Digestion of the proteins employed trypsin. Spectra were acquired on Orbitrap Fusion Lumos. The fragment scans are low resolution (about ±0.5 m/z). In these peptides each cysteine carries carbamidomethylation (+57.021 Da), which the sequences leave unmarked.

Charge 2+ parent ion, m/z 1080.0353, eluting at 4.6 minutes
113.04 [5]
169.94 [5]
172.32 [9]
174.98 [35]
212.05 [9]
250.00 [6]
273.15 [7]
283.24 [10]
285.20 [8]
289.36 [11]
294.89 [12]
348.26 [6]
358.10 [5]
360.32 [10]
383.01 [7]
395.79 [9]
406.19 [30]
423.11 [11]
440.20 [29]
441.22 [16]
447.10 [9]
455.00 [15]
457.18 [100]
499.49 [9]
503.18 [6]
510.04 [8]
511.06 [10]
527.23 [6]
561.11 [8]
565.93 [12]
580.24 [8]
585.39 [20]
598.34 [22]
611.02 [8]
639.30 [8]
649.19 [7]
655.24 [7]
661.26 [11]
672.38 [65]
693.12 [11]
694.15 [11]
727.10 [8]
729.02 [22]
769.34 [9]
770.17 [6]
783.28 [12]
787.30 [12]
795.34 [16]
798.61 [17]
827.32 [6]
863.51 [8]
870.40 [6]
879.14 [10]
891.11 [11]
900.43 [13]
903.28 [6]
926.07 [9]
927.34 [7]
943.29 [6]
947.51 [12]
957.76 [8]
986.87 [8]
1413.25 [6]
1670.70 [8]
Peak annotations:
m/z 169.94: b2-NH3
m/z 174.98: y1
m/z 273.15: a3
m/z 285.20: y2-H2O
m/z 358.10: b4
m/z 360.32: y3
m/z 440.20: y4-NH3
m/z 457.18: y4
m/z 585.39: y5
m/z 655.24: y6-NH3
m/z 672.38: y6
m/z 729.02: b8-H2O
m/z 769.34: y7-H2O
m/z 787.30: y7
m/z 798.61: y16-H2O++
m/z 900.43: y8
m/z 943.29: b10-H2O
m/z 986.87: y20++
Shortlist:
1) EGNGTSNSTLSGPGLDSKPGKR (prob. 0.99)
Elemental formula: C87H147N29O35 | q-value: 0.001 | Precursor neutral mass: 2158.056 Da